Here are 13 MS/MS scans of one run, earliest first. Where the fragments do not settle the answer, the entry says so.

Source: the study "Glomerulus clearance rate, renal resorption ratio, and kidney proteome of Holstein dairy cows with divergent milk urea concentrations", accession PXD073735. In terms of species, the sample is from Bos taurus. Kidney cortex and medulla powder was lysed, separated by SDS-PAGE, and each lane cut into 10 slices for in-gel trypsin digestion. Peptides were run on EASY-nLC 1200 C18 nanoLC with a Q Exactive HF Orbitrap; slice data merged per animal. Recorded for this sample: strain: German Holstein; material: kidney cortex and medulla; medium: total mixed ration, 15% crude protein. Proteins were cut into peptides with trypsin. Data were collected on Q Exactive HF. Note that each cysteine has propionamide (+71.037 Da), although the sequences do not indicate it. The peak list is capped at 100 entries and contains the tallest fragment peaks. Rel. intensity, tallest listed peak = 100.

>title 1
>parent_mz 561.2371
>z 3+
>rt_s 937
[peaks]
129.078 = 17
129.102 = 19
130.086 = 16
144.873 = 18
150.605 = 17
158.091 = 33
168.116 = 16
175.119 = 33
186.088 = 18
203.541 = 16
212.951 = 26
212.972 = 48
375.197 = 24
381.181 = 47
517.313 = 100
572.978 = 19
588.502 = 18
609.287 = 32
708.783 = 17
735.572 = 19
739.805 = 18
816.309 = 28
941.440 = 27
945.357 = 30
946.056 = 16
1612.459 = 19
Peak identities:
mz,ion
381.181,y3 +SM[Oxidation]K
609.287,y5 +DI
186.088,b2 +NA
816.309,b7
945.357,b8 +E
129.102,y1-H2O
130.086,y1-NH3
739.805,y12-H2O²⁺
158.091,a2
Candidates:
* NADRDDEEQDISM[Oxidation]K: good, 90%
Error: -0.1 ppm | Neutral mass: 1680.689 Da | Residues the ladder does not order: N1-A2, D3-E7, D10-I11, S12-K14

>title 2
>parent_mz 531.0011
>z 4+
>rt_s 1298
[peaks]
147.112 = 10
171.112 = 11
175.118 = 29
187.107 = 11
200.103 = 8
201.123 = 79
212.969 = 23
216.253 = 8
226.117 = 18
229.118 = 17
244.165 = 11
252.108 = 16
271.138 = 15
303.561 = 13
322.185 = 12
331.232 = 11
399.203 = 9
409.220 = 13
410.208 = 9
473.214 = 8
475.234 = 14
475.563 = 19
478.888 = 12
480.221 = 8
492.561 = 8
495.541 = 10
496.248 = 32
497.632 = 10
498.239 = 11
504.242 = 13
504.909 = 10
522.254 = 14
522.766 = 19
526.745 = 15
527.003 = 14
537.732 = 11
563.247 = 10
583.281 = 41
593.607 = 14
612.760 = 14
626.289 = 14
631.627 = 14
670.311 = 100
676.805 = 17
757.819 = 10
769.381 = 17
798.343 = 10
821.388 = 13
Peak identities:
mz,ion
175.118,y1 +R
322.185,y2 +F
409.220,y3 +S
496.248,y4 +S
583.281,y5 +S
670.311,y6 +S
769.381,y7 +V
821.388,y14²⁺
593.607,y15³⁺ +H
631.627,y16³⁺ +N
229.118,b2 +DL
480.221,b4 +NH
612.760,b10²⁺
676.805,b11²⁺ +K
498.239,y9-NH3²⁺
201.123,a2
526.745,precursor-NH3⁴⁺
187.107,int(VS)
252.108,int(NH)
Candidates:
* DLNHKENEEDKVSSSSFR: firm, 99%
Error: -0.8 ppm | Neutral mass: 2119.975 Da | Residues the ladder does not order: D1-L2, K5-D10

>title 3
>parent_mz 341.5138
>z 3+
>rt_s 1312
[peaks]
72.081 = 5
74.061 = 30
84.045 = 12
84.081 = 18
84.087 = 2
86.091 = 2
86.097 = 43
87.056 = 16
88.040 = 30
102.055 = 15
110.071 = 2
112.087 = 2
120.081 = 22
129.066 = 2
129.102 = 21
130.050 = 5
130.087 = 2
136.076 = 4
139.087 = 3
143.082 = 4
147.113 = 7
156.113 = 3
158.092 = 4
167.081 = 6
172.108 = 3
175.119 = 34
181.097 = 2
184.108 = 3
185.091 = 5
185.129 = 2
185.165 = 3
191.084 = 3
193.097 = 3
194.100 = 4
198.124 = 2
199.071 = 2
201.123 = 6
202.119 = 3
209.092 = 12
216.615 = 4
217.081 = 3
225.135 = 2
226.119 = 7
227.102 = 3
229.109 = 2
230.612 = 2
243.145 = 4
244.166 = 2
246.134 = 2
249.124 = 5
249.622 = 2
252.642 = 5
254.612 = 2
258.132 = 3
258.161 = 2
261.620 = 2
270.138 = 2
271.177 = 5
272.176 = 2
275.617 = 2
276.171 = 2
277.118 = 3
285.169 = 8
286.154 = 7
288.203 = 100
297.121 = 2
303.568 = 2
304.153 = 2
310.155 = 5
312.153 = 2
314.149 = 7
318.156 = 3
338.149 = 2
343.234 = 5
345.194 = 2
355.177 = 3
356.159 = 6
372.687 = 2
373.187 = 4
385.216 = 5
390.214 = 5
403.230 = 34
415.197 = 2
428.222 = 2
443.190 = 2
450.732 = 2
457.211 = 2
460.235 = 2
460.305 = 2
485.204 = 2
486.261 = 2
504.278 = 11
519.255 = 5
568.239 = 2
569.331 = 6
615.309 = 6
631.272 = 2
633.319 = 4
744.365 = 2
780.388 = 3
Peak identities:
mz,ion
175.119,y1 +R
288.203,y2 +L
403.230,y3 +D
202.119,y3²⁺
504.278,y4 +T
252.642,y4²⁺
633.319,y5 +E
780.388,y6 +F
243.145,b2 +NK
390.214,b3 +F
519.255,b4 +E
158.092,y1-NH3
271.177,y2-NH3
385.216,y3-H2O
615.309,y5-H2O
225.135,b2-H2O
226.119,b2-NH3
373.187,b3-NH3
87.056,a1
199.071,int(TD-H2O)
217.081,int(TD)
249.124,int(FE-CO)
276.171,int(KF)
277.118,int(FE)
74.061,immonium T
84.045,immonium E-H2O
84.081,immonium K-NH3
86.097,immonium L/I
88.040,immonium D
102.055,immonium E
112.087,immonium R-NH3
120.081,immonium F
Candidates:
* NKFETDLR: firm, 99%
Error: +0.3 ppm | Neutral mass: 1021.520 Da | Residues the ladder does not order: N1-K2

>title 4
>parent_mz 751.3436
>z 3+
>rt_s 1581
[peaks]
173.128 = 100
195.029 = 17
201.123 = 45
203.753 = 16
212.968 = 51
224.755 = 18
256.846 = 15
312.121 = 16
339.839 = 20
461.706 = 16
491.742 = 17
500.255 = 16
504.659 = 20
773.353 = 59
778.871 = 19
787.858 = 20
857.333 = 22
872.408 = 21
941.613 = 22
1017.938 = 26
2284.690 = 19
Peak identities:
mz,ion
500.255,y4
773.353,y7 +GTD
872.408,y8 +V
787.858,y15²⁺
201.123,b2 +TV
1017.938,y19-NH3²⁺
173.128,a2
Candidates:
* TVFNSETQSGQNSVGTDTSHR: good, 90%
Error: -0.5 ppm | Neutral mass: 2251.009 Da | Residues the ladder does not order: T1-V2, F3-E6, T7-S13, G15-D17, T18-R21

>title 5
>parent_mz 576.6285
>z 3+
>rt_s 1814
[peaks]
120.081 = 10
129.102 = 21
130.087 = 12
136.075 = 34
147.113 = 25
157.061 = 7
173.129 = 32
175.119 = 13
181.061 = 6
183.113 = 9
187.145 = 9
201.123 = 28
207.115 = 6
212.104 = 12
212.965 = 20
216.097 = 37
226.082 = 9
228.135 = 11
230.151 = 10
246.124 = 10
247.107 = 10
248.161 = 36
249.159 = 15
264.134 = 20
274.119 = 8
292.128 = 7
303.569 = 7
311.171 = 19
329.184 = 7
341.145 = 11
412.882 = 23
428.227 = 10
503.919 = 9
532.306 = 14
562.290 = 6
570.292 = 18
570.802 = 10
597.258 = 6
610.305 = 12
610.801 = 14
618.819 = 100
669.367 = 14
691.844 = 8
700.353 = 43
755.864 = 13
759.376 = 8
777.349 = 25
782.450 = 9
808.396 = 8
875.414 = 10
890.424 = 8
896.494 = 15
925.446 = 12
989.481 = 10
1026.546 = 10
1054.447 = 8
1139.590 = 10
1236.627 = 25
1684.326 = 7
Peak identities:
mz,ion
147.113,y1 +K
248.161,y2 +T
532.306,y5 +NAV
669.367,y6 +H
782.450,y7 +L
896.494,y8 +N
1139.590,y10 +NE
570.292,y10²⁺
1236.627,y11 +P
618.819,y11²⁺
700.353,y12²⁺ +Y
201.123,b2 +LS
329.184,b3 +Q
129.102,y1-H2O
130.087,y1-NH3
230.151,y2-H2O
610.305,y11-NH3²⁺
691.844,y12-NH3²⁺
755.864,y13-NH3²⁺
183.113,b2-H2O
311.171,b3-H2O
173.129,a2
212.104,int(PN)
216.097,int(SQ)
228.135,int(NL)
264.134,int(QY-CO)
292.128,int(QY)
341.145,int(PNE)
136.075,immonium Y
Candidates:
* LSQYPNENLHNAVTK: firm, 99%
Error: -0.1 ppm | Neutral mass: 1726.864 Da | Residues the ladder does not order: L1-S2, N6-E7, N11-V13

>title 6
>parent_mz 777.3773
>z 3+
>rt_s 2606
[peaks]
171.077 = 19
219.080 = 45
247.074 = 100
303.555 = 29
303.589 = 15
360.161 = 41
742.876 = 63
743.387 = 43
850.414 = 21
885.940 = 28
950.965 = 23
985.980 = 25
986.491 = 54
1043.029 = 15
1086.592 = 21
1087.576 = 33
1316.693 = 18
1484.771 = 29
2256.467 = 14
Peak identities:
mz,ion
1086.592,y10
1316.693,y12 +TE
1484.771,y14 +PA
742.876,y14²⁺
850.414,y16²⁺ +SQ
885.940,y17²⁺ +A
985.980,y19²⁺ +AE
247.074,b2 +DM
360.161,b3 +I
219.080,a2
Candidates:
* DMIAEASQPATEPSKEDAALQK: good, 90%
Error: -0.3 ppm | Neutral mass: 2329.110 Da | Residues the ladder does not order: D1-M2, A4-E5, S7-Q8, P9-A10, T11-E12, P13-K22

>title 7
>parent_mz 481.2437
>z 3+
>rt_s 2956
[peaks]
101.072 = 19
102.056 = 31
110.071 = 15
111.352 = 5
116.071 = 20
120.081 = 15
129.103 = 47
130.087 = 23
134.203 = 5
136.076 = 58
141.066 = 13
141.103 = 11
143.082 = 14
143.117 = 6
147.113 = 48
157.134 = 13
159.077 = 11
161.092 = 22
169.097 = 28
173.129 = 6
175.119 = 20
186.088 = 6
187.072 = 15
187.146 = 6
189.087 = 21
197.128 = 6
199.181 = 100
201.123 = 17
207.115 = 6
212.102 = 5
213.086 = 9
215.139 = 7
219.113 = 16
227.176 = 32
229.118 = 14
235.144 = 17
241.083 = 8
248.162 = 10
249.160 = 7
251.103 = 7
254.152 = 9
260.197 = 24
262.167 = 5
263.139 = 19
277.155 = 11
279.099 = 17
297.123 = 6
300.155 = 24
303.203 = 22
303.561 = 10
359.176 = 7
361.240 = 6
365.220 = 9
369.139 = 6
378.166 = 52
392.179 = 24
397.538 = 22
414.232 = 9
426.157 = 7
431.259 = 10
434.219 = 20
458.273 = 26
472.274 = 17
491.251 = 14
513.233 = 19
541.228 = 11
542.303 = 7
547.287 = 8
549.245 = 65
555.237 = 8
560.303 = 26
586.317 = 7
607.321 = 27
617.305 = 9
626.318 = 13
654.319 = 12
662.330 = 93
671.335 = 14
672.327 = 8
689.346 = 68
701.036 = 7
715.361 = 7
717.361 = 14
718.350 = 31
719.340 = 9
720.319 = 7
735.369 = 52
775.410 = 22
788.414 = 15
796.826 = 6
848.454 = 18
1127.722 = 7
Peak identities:
mz,ion
147.113,y1 +K
303.203,y3 +GV
431.259,y4 +Q
560.303,y5 +E
689.346,y6 +E
788.414,y7 +V
263.139,b2 +YV
378.166,b3 +D
541.228,b4 +Y
654.319,b5 +L
129.103,y1-H2O
130.087,y1-NH3
414.232,y4-NH3
671.335,y6-H2O
672.327,y6-NH3
735.369,b6-H2O
235.144,a2
513.233,a4
626.318,a5
392.179,int(DYL)
491.251,int(VDYL)
101.072,immonium Q
102.056,immonium E
136.076,immonium Y
Candidates:
* YVDYLVEEQGVK: firm, 99%
Error: -3.0 ppm | Neutral mass: 1440.709 Da | Residues the ladder does not order: Y1-V2, G10-V11
Likely co-fragmented peptide: ADILDQMR [z=2] - y1 175.119, b2 187.072, b3 300.155, y3 434.219, y4 549.245, y5 662.330, y6 775.410

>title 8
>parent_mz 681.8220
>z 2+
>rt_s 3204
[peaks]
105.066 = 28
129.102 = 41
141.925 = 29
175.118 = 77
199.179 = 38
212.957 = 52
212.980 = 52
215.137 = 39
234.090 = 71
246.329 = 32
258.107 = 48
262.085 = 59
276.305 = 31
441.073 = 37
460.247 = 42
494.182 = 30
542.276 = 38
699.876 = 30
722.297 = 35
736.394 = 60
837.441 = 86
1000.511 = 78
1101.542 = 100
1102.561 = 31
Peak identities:
mz,ion
175.118,y1 +R
460.247,y4 +LGD
736.394,y6 +YL
837.441,y7 +T
1000.511,y8 +Y
1101.542,y9 +T
262.085,b2 +SC
542.276,y9-H2O²⁺
234.090,a2
Candidates:
* SCTYTYLLGDR: firm, 99%
Error: +0.7 ppm | Neutral mass: 1361.629 Da | Residues the ladder does not order: S1-C2, Y6-L7, L8-D10

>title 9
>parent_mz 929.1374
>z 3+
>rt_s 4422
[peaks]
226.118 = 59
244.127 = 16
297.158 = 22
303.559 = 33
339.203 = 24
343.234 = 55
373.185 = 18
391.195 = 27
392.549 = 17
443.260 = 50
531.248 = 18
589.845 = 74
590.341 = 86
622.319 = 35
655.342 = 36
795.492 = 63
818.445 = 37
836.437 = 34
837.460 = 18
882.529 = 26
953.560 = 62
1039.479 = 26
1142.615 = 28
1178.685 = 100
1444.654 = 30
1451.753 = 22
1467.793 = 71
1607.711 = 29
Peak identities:
mz,ion
343.234,y3 +PVK
795.492,y7
882.529,y8 +S
953.560,y9 +A
1178.685,y11 +PQ
589.845,y11²⁺
622.319,b6
836.437,b8 +TI
1444.654,b14
1607.711,b15 +Y
818.445,b8-H2O
226.118,int(PQ)
339.203,int(PQI)
590.341,y11²⁺ isotope
Candidates:
* GPEPQITIGYSGEDYPQASPLLEPVK: good, 90%
Error: +1.6 ppm | Neutral mass: 2784.390 Da | Residues the ladder does not order: G1-I6, T7-I8, G9-D14, P16-Q17, P20-E23, P24-K26

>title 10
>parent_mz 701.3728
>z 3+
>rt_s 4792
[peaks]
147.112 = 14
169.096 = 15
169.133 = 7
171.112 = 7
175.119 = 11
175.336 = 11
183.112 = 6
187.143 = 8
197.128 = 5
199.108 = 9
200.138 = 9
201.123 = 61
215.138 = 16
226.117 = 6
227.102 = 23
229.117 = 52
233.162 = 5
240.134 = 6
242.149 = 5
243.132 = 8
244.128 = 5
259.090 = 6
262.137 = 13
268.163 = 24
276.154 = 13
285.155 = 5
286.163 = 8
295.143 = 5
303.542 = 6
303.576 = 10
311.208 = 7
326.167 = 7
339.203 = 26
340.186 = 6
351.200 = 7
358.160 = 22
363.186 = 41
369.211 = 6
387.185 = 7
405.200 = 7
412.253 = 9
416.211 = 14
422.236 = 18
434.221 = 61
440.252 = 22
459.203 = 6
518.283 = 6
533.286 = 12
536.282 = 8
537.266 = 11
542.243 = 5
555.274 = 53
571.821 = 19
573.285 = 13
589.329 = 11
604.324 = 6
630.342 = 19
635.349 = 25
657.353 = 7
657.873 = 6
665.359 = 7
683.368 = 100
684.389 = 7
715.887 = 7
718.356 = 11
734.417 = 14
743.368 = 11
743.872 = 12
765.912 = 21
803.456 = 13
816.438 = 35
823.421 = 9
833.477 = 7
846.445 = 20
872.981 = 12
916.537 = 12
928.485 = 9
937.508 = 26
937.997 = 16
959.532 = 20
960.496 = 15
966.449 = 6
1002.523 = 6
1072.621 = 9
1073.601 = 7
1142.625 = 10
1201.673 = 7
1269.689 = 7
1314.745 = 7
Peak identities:
mz,ion
147.112,y1 +K
276.154,y2 +E
405.200,y3 +E
518.283,y4 +I
718.356,y6 +AE
846.445,y7 +K
959.532,y8 +L
1072.621,y9 +I
1201.673,y10 +E
1314.745,y11 +L
657.873,y11²⁺
765.912,y13²⁺ +TD
816.438,y14²⁺ +T
872.981,y15²⁺ +L
937.508,y16²⁺ +E
229.117,b2 +VE
358.160,b3 +E
387.185,y3-H2O
928.485,y16-H2O²⁺
201.123,a2
459.203,int(TDLE)
Candidates:
* VEELTTDLEILKAEIEEK: firm, 99%
Error: -3.6 ppm | Neutral mass: 2101.097 Da | Residues the ladder does not order: V1-E2, T6-D7, A13-E14

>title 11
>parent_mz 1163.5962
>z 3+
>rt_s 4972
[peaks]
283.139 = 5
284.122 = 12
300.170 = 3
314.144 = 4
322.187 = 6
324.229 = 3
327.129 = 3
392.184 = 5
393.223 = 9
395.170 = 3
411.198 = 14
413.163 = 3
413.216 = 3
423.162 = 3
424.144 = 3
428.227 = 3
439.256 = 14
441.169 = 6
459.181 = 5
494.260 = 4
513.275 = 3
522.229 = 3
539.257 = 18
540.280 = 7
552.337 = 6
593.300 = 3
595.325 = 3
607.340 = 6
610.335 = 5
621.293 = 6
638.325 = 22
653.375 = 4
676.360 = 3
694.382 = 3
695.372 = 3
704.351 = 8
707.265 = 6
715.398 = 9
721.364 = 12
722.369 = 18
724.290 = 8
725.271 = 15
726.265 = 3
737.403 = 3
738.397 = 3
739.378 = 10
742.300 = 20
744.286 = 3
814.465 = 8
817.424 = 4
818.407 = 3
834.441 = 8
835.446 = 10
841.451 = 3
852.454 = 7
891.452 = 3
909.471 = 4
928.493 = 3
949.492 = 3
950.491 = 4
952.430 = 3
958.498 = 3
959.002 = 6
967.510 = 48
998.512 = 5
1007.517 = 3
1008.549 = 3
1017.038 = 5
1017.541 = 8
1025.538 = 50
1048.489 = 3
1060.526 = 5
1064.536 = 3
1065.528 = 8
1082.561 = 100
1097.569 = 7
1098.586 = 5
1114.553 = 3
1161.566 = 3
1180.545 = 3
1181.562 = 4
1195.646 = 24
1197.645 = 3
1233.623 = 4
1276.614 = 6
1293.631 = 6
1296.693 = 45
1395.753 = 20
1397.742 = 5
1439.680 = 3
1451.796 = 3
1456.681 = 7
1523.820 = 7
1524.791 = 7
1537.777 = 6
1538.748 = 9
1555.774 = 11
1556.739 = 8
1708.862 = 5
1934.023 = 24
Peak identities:
mz,ion
322.187,y2 +FR
393.223,y3 +A
653.375,y5 +LF
841.451,y7 +ST
928.493,y8 +S
1025.538,y9 +P
513.275,y9²⁺
1082.561,y10 +G
1195.646,y11 +L
1296.693,y12 +T
1395.753,y13 +V
1523.820,y14 +Q
1934.023,y18
967.510,y18²⁺
1017.038,y19²⁺ +V
1098.586,y20²⁺ +Y
459.181,b4
742.300,b7 +PGE
952.430,b9 +PL
1065.528,b10 +L
1180.545,b11 +D
1293.631,b12 +I
1456.681,b13 +Y
1555.774,b14 +V
737.403,y6-NH3
1007.517,y9-H2O
1064.536,y10-H2O
817.424,y15-H2O²⁺
958.498,y18-H2O²⁺
959.002,y18-NH3²⁺
327.129,b3-H2O
441.169,b4-H2O
724.290,b7-H2O
725.271,b7-NH3
1048.489,b10-NH3
1276.614,b12-NH3
1439.680,b13-NH3
1537.777,b14-H2O
1538.748,b14-NH3
283.139,int(PQG)
284.122,int(PGE)
314.144,int(QGQ)
324.229,int(PLL)
392.184,int(DIY)
411.198,int(PQGQ)
413.216,int(GQQV)
439.256,int(PLLD)
494.260,int(PGEPL)
539.257,int(PQGQQ)
552.337,int(PLLDI)
607.340,int(PGEPLL)
638.325,int(PQGQQV)
715.398,int(PLLDIY)
1017.541,y19²⁺ isotope
Candidates:
* ENTNPGEPLLDIYVPQGQQVTLGPSSTLFAFR: firm, 99%
Error: +1.3 ppm | Neutral mass: 3487.767 Da | Residues the ladder does not order: E1-N4, P5-E7, P8-L9, P15-Q18, S26-T27, L28-F29, F31-R32

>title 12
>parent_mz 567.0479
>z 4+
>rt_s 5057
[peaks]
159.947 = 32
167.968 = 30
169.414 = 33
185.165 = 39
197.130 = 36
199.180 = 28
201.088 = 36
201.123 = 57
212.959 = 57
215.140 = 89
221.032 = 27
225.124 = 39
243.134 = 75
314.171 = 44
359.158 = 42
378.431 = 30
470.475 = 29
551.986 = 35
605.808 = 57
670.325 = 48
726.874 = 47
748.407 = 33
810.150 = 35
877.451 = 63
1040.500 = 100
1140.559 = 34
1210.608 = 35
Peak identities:
mz,ion
748.407,y6
877.451,y7 +E
1040.500,y8 +Y
1210.608,y10 +AV
605.808,y10²⁺
670.325,y11²⁺ +E
726.874,y12²⁺ +I
243.134,b2 +EL
225.124,b2-H2O
215.140,a2
201.088,int(EA)
201.123,int(LS)
314.171,int(IEA)
359.158,int(SGVD)
Candidates:
* ELSGVDLVIEAVYEDMNLKK: good, 90%
Error: +0.7 ppm | Neutral mass: 2264.162 Da | Residues the ladder does not order: E1-L2, S3-V8, A11-V12, D15-K20

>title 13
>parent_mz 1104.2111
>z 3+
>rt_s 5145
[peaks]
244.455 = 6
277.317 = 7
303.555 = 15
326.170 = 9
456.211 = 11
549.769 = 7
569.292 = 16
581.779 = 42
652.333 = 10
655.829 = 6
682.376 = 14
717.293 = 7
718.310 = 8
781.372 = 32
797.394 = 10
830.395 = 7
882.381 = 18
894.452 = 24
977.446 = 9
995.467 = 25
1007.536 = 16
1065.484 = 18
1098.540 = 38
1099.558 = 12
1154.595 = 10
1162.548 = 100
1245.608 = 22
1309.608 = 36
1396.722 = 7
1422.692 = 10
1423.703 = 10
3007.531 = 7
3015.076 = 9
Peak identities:
mz,ion
1065.484,y9
1162.548,y10 +P
581.779,y10²⁺
1309.608,y11 +F
1422.692,y12 +I
882.381,b7
995.467,b8 +L
1098.540,y10-CH4SO
1245.608,y11-CH4SO
326.170,int(PLD)
569.292,int(PTQEL)
682.376,int(PTQELI)
1423.703,y12 isotope
Candidates:
* LFSEEEFLPLDPTQELIFPPELM[Oxidation]TMAEK: speculative, 35%
* LFSEEEFLPLDPTQELIFPPELMTM[Oxidation]AEK: speculative, 25%
The doubt is over which residue is modified.
Neutral mass: 3309.611 Da